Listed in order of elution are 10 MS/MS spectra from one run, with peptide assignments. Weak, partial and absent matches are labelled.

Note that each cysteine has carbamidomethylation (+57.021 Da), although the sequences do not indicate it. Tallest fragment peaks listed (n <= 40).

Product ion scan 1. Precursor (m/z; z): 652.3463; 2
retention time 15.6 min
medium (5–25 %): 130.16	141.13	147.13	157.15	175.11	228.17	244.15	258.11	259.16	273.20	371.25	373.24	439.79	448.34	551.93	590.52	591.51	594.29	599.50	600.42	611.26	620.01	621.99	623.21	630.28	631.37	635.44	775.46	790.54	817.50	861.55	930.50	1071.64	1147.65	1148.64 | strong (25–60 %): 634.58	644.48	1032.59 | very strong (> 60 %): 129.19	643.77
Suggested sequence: RPSFAQGQGVTR
Confidence: 0.90
Mass error: -0.9 ppm | Bonds covered: 2 of 11 | Protein match: Uncharacterized protein (A0A913XQ72) | Location: 219-230 | Residues the ladder does not order: P2-T11
Ions assigned:
parent-H2O²⁺: 643.77
a1: 129.19
y1: 175.11
y11: 1147.65
y1-H2O: 157.15
y11 13C: 1148.64
y2-NH3: 259.16
y2-H2O: 258.11

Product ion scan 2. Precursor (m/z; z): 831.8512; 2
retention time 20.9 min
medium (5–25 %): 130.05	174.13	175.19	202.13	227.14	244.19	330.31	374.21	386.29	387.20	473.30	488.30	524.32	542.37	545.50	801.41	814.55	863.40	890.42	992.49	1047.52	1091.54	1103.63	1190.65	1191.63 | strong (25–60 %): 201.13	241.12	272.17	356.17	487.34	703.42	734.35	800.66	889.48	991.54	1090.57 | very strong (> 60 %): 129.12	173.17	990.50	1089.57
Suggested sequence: SIEEDPEESENDAAK
Confidence: 0.90
Mass error: -1.5 ppm | Bonds covered: 6 of 14 | Protein match: Uncharacterized protein (A0A913XKT0) | Location: 56-70 | Residues the ladder does not order: S1-I2, E4-D5, S9-K15
Ions assigned:
a2: 173.17
y1-H2O: 129.12
y10: 1089.57
y10 13C: 1090.57
b2: 201.13
y3-NH3: 272.17
y7: 734.35
y4-H2O: 386.29
y10²⁺: 545.50
y8: 863.40
b3: 330.31
y9: 992.49

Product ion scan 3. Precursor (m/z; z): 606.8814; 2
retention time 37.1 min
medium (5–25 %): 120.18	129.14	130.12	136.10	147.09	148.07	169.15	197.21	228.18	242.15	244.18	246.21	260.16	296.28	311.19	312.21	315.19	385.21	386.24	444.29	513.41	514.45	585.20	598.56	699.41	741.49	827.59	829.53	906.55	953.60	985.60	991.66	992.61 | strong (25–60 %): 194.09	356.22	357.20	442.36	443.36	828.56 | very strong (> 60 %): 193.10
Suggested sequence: KLQEEILVLK
Confidence: 0.90
Mass error: -0.6 ppm | Bonds covered: 3 of 9 | Protein match: Leucine-rich repeat flightless-interacting protein 2 (A0A913YBF8) | Location: 264-273 | Residues the ladder does not order: K1-I6, L7-V8
Ions assigned:
y1-H2O: 129.14
y1: 147.09
b6: 741.49
y2: 260.16

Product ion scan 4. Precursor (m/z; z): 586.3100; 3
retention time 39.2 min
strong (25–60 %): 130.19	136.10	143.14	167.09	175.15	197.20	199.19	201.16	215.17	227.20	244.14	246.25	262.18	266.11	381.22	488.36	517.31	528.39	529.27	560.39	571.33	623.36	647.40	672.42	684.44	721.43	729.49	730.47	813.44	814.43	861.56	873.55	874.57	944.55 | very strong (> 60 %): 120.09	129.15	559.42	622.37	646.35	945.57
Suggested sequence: KANAGELEAGSGLAELAR
Confidence: 0.99
Mass error: -1.9 ppm | Bonds covered: 10 of 17 | Protein match: EF-hand domain-containing protein (A0A913XUA2) | Location: 110-127 | Residues the ladder does not order: K1-E6, G10-S11, E15-L16
Ions assigned:
y5: 559.42
y2: 246.25
b8: 813.44
y9: 873.55
b6: 571.33
y5 13C: 560.39
y1: 175.15
y7: 729.49
b7: 684.44
y4: 488.36
y10: 944.55
y6: 672.42
b8 13C: 814.43

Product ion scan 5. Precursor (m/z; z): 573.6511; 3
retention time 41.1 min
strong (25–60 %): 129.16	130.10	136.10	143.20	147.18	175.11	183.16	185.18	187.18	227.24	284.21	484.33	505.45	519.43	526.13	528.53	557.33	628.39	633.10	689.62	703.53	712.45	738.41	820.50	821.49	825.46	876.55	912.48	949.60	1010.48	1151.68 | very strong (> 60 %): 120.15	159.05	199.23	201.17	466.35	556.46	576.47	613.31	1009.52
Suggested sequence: EVILLTTEVEDKTTK
Confidence: 0.99
Mass error: -2.0 ppm | Bonds covered: 7 of 14 | Protein match: Uncharacterized protein (A0A913XP83) | Location: 966-980 | Residues the ladder does not order: E1-I3, V9-T14
Ions assigned:
a2: 201.17
y10²⁺: 576.47
y11²⁺: 633.10
y1-H2O: 129.16
y12²⁺: 689.62
y10: 1151.68
y7: 820.50
y9²⁺: 526.13
y1: 147.18
y8: 949.60

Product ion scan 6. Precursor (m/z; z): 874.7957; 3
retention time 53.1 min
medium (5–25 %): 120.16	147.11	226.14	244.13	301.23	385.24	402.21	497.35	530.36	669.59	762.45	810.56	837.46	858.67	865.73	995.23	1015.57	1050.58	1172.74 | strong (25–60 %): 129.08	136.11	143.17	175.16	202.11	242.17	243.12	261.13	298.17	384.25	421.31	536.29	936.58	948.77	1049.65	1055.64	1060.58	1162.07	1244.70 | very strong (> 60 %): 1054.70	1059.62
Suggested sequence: SNVTLPDGRPENAVIPAEVSTTLNK
Confidence: 0.90
Mass error: -0.3 ppm | Bonds covered: 10 of 24 | Residues the ladder does not order: S1-N2, P6-D7, G8-V14, P16-E18, V19-L23
Ions assigned:
y20²⁺: 1054.70
y10: 1059.62
b2: 202.11
y1-H2O: 129.08
y10 13C: 1060.58
y22²⁺: 1162.07
b4-H2O: 384.25
y18²⁺: 948.77
y2: 261.13
y10²⁺: 530.36
b4: 402.21
y7: 762.45
b5-H2O: 497.35
b3: 301.23
y11: 1172.74
y1: 147.11

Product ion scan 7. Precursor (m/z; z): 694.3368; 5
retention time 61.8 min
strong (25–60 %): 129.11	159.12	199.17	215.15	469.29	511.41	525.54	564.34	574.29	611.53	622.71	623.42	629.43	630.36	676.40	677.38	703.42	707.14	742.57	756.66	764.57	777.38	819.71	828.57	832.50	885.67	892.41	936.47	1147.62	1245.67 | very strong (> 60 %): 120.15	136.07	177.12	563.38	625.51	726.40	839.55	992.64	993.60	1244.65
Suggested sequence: KHQAVEENIEAYASEIQALHSQVDTLGDEDK
Confidence: 0.90
Mass error: -0.4 ppm | Bonds covered: 10 of 30 | Residues the ladder does not order: K1-N8, E10-A11, S14-I16, Q17-V23, G27-K31
Ions assigned:
b11²⁺: 625.51
Imm-Y: 136.07
y5: 563.38
y1-H2O: 129.11
y6: 676.40
b12²⁺: 707.14
b9²⁺: 525.54
b8: 936.47
y7: 777.38
b13²⁺: 742.57
y15²⁺: 828.57
y8: 892.41

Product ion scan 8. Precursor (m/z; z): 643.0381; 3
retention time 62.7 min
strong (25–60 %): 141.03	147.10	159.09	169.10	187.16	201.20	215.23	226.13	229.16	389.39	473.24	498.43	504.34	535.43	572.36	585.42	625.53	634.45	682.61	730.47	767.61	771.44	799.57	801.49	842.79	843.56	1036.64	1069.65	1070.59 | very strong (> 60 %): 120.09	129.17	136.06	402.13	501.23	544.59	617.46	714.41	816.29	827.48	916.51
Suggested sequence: GAPAPGILTLTTSLSKPFR
Confidence: 0.90
Mass error: -0.7 ppm | Bonds covered: 7 of 18 | Residues the ladder does not order: G1-A2, G6-I7, L8-L10, T11-L14, S15-R19
Ions assigned:
y15²⁺: 816.29
y15³⁺: 544.59
b2: 129.17
Imm-F: 120.09
y12²⁺: 682.61
y5: 634.45
b3: 226.13
y9: 1036.64
y14²⁺: 767.61

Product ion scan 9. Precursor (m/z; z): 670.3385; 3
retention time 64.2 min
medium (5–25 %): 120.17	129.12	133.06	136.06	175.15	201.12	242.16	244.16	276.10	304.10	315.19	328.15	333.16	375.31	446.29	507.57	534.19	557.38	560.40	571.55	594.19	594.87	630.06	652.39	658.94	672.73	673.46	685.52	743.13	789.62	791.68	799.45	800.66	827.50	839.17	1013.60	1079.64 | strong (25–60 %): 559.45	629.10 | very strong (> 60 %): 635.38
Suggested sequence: DGCVDQAALTSLIKNEFK
Confidence: 0.60
Could also be: anything else (confidence 0.40)
Ions assigned:
y12-H2O²⁺: 658.94
y14²⁺: 789.62
y7²⁺: 446.29
b13²⁺: 672.73
Imm-F: 120.17
y2-H2O: 276.10
b3: 333.16
y1-H2O: 129.12
y9: 1079.64
y15²⁺: 839.17
b8-H2O: 799.45
b3-H2O: 315.19

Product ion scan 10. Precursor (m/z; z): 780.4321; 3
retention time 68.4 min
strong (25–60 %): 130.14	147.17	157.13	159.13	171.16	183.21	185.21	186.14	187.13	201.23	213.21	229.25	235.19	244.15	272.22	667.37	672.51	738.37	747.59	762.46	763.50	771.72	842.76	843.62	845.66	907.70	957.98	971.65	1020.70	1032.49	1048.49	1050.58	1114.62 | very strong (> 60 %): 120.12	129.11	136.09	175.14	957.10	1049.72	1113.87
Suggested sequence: IGAGQVEEVIKQAEDELALAKK
Confidence: 0.90
Mass error: +0.0 ppm | Bonds covered: 7 of 21 | Protein match: NADH dehydrogenase [ubiquinone] 1 alpha subcomplex subunit 5 (A0A913XGW8) | Location: 72-93 | Residues the ladder does not order: G4-Q5, E7-I10, K11-K21
Ions assigned:
y21²⁺: 1113.87
y1-H2O: 129.11
y19²⁺: 1049.72
y17²⁺: 957.10
y16²⁺: 907.70
b2: 171.16
y12²⁺: 672.51
y1: 147.17

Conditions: The specimen is from Exaiptasia diaphana. Digested with trypsin. Instrument: Orbitrap Fusion Lumos, HCD. Expect fragment mass errors of up to 0.5 m/z.